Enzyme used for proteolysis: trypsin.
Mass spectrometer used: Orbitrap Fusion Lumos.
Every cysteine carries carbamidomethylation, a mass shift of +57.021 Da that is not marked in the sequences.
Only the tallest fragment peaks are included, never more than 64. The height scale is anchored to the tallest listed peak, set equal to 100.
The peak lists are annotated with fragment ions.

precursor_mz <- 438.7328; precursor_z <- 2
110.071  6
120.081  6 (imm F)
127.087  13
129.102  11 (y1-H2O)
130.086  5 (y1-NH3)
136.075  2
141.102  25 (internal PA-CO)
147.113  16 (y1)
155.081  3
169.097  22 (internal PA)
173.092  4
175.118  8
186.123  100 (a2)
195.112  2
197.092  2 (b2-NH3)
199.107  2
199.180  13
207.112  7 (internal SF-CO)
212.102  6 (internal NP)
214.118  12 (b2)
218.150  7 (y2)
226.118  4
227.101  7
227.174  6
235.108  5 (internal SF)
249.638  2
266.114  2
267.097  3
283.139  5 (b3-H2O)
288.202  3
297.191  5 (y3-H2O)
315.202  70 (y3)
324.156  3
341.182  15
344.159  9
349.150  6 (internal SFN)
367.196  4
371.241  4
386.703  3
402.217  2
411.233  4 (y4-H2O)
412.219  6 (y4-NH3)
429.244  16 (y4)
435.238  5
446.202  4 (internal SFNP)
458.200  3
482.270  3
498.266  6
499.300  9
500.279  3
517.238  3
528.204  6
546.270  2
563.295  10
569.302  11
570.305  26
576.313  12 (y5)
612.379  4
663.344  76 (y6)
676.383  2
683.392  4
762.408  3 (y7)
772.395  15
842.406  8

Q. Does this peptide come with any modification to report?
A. No, none.

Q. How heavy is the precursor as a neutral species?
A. By the relation M = (m/z − 1.00728) × 2, M is 875.451 Da.

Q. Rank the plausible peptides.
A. NVSFNPAK [99%]

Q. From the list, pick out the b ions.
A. b2.

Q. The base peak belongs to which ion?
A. Assignment for m/z 186.123: a2, i.e. the first 2 residues (NV), charge 1+, minus CO.